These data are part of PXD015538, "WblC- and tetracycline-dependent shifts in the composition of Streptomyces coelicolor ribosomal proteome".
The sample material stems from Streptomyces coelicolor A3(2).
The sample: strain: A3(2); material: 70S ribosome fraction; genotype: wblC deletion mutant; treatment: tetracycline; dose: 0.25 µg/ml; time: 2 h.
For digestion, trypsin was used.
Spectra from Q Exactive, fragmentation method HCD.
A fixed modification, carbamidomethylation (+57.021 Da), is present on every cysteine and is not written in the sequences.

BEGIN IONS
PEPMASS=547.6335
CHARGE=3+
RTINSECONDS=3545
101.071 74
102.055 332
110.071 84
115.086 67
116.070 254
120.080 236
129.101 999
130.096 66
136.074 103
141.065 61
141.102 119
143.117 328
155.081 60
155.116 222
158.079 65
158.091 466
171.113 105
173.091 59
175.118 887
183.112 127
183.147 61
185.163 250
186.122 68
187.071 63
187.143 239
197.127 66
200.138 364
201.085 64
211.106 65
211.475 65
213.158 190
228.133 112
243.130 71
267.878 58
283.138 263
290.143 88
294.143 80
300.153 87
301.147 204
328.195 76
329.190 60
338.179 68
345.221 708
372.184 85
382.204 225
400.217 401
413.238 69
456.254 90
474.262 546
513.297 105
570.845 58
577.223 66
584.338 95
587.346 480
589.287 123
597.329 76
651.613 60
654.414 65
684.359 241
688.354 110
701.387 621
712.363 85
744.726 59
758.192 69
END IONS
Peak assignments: y1 +R 175.118, y3 +GL 345.221, y4 +E 474.262, y5 +I 587.346, y6 +N 701.387, b3 +DGK 301.147, b4 +V 400.217, b5 +I 513.297, b6 +A 584.338, y1-NH3 158.091, y3-NH3 328.195, y4-H2O 456.254, y6-NH3 684.359, b3-H2O 283.138, b4-H2O 382.204, internal GL-CO 143.117, internal GL 171.113, internal AE-CO 173.091, internal VI-CO 185.163, internal GK 186.122, internal EG 187.071, internal NL-CO 200.138, internal AE 201.085, internal VI 213.158, internal NL 228.133, internal IE 243.130, internal IEG 300.153, internal VIAE 413.238, E immonium 102.055
Ranking:
#1 DGKVIAENLNIEGLR, secure
PTMs: none
Elemental formula: C70H121N21O24
Monoisotopic mass: 1639.8893 Da
Residues the ladder does not order: D1-K3, E7-L9, G13-L14